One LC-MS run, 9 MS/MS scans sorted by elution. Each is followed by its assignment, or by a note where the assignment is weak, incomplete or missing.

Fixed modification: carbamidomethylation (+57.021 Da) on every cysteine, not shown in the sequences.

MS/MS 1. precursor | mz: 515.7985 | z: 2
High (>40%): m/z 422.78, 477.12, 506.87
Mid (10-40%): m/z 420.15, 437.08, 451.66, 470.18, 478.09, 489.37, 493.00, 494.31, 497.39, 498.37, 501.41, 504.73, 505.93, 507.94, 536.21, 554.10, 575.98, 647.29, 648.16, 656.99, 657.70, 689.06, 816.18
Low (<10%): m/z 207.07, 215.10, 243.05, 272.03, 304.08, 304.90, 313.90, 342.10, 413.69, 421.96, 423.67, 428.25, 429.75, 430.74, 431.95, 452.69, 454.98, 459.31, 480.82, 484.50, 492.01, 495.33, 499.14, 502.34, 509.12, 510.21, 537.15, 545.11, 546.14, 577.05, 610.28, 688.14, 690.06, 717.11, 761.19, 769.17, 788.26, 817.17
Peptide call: EIVLVGGSTR
How sure: 0.65
Could also be: ELVLVGGSTR [0.25]
These differ only by I and L, which have the same mass.
Precursor neutral mass: 1029.582 Da
Peak assignments for the first candidate: y4 (420.15); y5 (477.12); y6 (575.98); y7 (689.06); y8 (788.26); y9++ (451.66); b2 (243.05); b3 (342.10); b4 (454.98); b5 (554.10); b4-H2O (437.08); b5-H2O (536.21); a3 (313.90); parent-H2O++ (506.87); y5 iso1 (478.09); b5-H2O iso1 (537.15); y6 iso1 (577.05); y7 iso1 (690.06)

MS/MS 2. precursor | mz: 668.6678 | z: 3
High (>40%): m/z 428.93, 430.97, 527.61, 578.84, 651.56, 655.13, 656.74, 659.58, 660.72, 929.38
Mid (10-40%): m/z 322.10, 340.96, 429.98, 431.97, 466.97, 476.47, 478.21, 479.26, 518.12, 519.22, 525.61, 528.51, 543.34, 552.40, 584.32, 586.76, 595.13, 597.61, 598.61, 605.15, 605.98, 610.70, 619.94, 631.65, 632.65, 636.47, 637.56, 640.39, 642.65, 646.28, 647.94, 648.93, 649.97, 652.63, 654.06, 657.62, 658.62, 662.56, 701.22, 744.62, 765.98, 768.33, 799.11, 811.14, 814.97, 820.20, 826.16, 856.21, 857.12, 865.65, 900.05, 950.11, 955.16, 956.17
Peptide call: M(+15.99)SLGLPVAAVVNCADNTGAK
How sure: 0.90
Could also be: n/a
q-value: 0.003
Precursor neutral mass: 2002.982 Da
Peak assignments: y6 (605.15); y10++ (525.61); b5 (518.12); b10++ (478.21); b11++ (527.61); b16++ (814.97); b17++ (865.65); b19++ or y19++ (929.38)

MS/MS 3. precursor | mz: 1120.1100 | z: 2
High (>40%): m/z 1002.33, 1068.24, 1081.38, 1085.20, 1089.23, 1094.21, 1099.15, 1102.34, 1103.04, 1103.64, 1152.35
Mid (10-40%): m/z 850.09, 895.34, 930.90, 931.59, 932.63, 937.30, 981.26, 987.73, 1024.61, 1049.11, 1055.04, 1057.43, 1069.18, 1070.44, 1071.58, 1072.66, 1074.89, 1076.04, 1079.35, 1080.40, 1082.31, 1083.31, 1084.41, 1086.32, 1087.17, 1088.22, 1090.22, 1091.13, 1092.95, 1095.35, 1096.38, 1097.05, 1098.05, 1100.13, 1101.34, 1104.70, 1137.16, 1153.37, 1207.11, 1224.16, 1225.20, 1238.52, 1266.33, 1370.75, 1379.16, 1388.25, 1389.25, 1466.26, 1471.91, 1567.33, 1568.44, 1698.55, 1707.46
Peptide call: NTVIIMTSNLGAEHLLSGLAGK
How sure: 0.90
Could also be: n/a
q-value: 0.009
Precursor neutral mass: 2238.205 Da
Peak assignments: y9 (895.34); y11 (1095.35); y12 (1152.35); y17 (1698.55); b10 (1087.17); b10-NH3 (1070.44); y11 iso1 (1096.38); y12 iso1 (1153.37)

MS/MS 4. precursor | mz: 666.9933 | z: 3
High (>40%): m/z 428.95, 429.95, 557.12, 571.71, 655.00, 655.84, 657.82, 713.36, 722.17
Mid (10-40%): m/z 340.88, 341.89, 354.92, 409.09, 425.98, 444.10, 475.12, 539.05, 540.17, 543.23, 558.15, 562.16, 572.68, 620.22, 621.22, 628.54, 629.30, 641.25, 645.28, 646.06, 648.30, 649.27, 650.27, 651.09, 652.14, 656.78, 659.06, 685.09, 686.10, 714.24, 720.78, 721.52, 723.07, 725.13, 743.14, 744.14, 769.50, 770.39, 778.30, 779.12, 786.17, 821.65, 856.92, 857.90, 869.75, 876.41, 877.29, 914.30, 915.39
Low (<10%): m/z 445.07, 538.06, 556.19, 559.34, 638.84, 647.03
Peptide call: TQTIIWNGPM(+15.99)GVFEFDK
How sure: 0.99
Could also be: n/a
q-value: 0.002
Precursor neutral mass: 1997.958 Da
Peak assignments: y3 (409.09); y4 (538.06); y9++ (543.23); y10++ (571.71); y12++ (722.17); y13++ (778.30); b4 (444.10); b8 (914.30); b12++ (657.82); b8 iso1 (915.39)

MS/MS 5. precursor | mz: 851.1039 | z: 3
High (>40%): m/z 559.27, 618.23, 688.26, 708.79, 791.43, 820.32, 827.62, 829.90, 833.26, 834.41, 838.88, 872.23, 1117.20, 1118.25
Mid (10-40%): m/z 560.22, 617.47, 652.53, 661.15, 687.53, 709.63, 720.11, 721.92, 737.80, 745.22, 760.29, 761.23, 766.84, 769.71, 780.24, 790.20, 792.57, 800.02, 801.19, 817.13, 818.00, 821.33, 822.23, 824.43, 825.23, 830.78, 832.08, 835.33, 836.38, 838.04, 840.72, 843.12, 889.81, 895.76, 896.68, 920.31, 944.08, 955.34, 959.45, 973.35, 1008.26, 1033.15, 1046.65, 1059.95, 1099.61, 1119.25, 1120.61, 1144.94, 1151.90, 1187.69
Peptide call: IELSSLTQTNM(+15.99)SLPFITATADGPK
How sure: 0.50
Could also be: another sequence or form [0.50]
Precursor neutral mass: 2550.290 Da
Peak assignments: y8 (760.29); y15++ (790.20); y16++ (840.72); b8 (872.23); b9 (973.35); b12++ (661.15); b19++ (1033.15); b9-H2O or y18++ (955.34); y11 or b21-H2O++ (1117.20)

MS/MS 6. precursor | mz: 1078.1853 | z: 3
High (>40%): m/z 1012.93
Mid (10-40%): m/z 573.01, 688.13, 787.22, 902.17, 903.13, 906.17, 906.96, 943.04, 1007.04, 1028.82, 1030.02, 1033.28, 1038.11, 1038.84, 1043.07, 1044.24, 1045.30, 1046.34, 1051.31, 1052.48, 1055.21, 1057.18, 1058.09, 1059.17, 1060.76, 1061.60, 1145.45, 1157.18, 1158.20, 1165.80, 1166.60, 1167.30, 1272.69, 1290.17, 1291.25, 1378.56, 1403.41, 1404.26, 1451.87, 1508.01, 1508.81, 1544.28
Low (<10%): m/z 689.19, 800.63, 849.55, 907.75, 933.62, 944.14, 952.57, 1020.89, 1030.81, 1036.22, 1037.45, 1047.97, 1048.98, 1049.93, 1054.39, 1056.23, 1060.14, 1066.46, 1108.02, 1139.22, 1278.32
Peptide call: MLQSPDGDVTITNDGATILEQMDVDNQIAK
How sure: 0.80
Could also be: M(+15.99)LQGPDGDITITNDGATILEQMDVDNQIAK [0.10]
The evidence is split between these peptides.
Precursor neutral mass: 3231.534 Da
Peak assignments for the first candidate: y5 (573.01); y6 (688.13); y7 (787.22); y8 (902.17); y9 (1033.28); y12 (1403.41); y19++ (1038.84); y21++ (1145.45); b10 (1044.24); b20++ (1036.22); b22++ (1165.80); b28++ (1508.01); y6 iso1 (689.19); y8 iso1 (903.13); y12 iso1 (1404.26)

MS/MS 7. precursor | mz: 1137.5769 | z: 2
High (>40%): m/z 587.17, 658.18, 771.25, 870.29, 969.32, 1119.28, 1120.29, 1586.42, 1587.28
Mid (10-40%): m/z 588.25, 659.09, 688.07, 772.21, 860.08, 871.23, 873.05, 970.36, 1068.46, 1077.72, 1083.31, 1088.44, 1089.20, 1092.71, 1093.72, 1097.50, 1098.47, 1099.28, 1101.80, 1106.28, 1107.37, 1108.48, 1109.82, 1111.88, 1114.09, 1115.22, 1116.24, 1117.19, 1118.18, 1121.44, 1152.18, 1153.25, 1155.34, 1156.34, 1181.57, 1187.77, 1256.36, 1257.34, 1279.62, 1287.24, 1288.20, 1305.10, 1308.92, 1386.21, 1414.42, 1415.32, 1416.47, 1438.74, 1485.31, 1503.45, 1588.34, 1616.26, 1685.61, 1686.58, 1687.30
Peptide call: TQDDEVGDGTTSVVVLAGELLR
How sure: 0.99
Could also be: n/a
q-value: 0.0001
Precursor neutral mass: 2273.139 Da
Peak assignments: y5 (587.17); y6 (658.18); y7 (771.25); y8 (870.29); y9 (969.32); y10 (1068.46); y11 (1155.34); y12 (1256.36); y14 (1414.42); y16 (1586.42); y17 (1685.61); b6 (688.07); b8 (860.08); b11 (1119.28); b15 (1503.45); b13-H2O (1287.24); b13-NH3 (1288.20); b15-H2O (1485.31); y5 iso1 (588.25); y6 iso1 (659.09); y7 iso1 (772.21); y8 iso1 (871.23); y9 iso1 (970.36); y11 iso1 (1156.34); y12 iso1 (1257.34); y16 iso1 (1587.28); y17 iso1 (1686.58)

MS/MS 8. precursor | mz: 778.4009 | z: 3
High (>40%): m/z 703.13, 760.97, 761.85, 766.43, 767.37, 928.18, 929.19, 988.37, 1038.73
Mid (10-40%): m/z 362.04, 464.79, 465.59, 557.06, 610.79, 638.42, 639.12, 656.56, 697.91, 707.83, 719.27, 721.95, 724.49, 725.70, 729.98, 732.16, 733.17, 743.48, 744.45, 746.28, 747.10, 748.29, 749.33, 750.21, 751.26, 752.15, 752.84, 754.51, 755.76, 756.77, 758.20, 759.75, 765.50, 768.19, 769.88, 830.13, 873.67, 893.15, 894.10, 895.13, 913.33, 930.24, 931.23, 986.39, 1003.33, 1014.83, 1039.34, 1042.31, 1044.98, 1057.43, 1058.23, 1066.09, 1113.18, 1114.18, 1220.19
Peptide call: not identified
Precursor neutral mass: 2332.181 Da

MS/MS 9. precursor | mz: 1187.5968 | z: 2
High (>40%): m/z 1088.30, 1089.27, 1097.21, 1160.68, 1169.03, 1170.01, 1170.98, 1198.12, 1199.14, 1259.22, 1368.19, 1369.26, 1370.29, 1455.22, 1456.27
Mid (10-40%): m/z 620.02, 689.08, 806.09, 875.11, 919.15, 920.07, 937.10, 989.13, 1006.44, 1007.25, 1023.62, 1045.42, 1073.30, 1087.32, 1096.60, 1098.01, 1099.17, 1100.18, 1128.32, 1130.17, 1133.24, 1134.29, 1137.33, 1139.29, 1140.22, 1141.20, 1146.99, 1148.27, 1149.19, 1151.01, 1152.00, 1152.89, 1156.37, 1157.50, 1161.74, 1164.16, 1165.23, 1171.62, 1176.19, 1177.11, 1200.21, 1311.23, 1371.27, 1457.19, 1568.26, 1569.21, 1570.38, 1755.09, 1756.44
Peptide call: FPVLYWLSGLTCTDENFIAK
How sure: 0.90
Could also be: n/a
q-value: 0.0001
Precursor neutral mass: 2373.179 Da
Peak assignments: y8 (937.10); y9 (1097.21); y10 (1198.12); y11 (1311.23); y12 (1368.19); y13 (1455.22); b5 (620.02); b6 (806.09); b7 (919.15); b10 (1176.19); b10 iso1 (1177.11); y10 iso1 (1199.14); y13 iso1 (1456.27)

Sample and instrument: Cleaved with trypsin. Peptide fragmentation: CID. Fragments were measured at unit resolution, so match them within 0.5 m/z.